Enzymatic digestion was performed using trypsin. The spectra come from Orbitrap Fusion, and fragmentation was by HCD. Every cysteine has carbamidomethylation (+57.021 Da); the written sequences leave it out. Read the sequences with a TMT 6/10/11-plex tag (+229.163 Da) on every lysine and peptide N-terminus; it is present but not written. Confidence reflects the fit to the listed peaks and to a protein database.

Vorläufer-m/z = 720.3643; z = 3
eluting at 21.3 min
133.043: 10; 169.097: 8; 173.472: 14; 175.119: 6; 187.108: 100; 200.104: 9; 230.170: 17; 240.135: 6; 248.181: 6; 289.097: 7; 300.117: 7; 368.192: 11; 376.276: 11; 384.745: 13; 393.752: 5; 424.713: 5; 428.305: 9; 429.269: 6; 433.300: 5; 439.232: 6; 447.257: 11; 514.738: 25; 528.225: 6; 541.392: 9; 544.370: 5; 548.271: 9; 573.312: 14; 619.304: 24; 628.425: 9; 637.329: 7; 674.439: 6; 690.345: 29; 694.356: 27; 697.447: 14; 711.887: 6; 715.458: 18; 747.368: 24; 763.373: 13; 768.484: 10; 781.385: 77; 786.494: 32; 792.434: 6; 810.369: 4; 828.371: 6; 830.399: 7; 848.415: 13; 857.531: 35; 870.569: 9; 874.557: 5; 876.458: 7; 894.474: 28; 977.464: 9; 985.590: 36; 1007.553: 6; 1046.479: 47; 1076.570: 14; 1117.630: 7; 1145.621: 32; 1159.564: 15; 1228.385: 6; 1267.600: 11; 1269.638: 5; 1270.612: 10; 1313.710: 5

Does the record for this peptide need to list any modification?
No modification to report.

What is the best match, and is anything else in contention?
VVLSSAAQCPAAQATCGAPA
Confidence: 0.99

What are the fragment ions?
187.11 -> y2 | 985.59 -> b8 | 857.53 -> b7 | 786.49 -> b6 | 1145.62 -> b9 | 715.46 -> b5 | 230.17 -> whole tag | 697.45 -> b5-18 | 368.19 -> int PAAQ | 133.04 -> immonium C(cam) | 768.48 -> b6-18 | 428.31 -> b2 | 628.43 -> b4 | 541.39 -> b3 | 169.10 -> y2-18 | 1117.63 -> a9 | 289.10 -> int CGA | 240.14 -> y3-18 | 828.37 -> y9-18 | 439.23 -> int PAAQA | 1313.71 -> b11